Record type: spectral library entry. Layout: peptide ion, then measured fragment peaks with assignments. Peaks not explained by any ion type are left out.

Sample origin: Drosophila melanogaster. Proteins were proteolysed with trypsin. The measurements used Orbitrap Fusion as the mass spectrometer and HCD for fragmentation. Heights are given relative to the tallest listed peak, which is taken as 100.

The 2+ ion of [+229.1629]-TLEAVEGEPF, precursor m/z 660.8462
	120.0808		50 (imm. F)
	166.0860		15 (y1)
	230.1698		34 (intact tag)
	263.1383		100 (y2)
	331.2170		19 (b1)
	444.3018		12 (b2)
	573.3447		47 (b3)
	644.3828		52 (b4)
	743.4529		49 (b5)
	872.4935		41 (b6)
	929.5138		19 (b7)
Confidence: 99%